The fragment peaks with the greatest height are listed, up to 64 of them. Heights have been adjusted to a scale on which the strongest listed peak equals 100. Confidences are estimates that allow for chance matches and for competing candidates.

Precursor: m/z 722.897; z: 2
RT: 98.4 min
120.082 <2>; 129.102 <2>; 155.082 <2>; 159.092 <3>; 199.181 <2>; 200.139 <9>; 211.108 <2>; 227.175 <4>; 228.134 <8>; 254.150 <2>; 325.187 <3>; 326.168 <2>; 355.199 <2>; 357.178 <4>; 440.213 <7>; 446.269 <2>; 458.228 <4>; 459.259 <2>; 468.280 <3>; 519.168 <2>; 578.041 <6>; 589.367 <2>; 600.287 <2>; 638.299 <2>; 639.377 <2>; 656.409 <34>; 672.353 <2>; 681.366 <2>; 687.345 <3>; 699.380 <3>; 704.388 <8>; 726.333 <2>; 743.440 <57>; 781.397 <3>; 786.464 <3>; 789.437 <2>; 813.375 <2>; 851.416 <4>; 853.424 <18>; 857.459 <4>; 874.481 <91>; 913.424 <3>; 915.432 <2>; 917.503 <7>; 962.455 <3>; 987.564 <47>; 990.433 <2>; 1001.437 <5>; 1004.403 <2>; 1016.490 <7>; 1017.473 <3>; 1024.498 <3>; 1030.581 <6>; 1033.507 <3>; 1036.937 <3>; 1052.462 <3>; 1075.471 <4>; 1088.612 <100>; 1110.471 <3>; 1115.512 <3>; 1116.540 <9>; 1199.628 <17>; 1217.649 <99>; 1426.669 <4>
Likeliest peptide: NLETLMSPLGITR 99%
Mods: none
Elemental formula: C62H109N17O20S
Share of listed intensity explained: 72%
Bonds covered: 7 of 12
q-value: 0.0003
From protein: Alpha-1-antitrypsin 1-5 (Serpina1e, Q00898)
Protein positions: 316-328
Taxon: Mus musculus
Termini: one end was not made by the enzyme
Stretches of unproven order: N1-L2, P8-L9, G10-R13
Fragment annotation: 200.139 (a2), 211.108 (b2-NH3), 228.134 (b2), 355.199 (internal SPLG), 357.178 (b3), 440.213 (b4-H2O), 446.269 (y4), 458.228 (b4), 639.377 (y6-NH3), 656.409 (y6), 743.440 (y7), 857.459 (y8-NH3), 874.481 (y8), 987.564 (y9), 1088.612 (y10), 1217.649 (y11)

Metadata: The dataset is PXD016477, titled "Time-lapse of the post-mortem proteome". The origin of the sample is Mus musculus. Proteins were cut into peptides with trypsin. Acquisition was done on Q Exactive.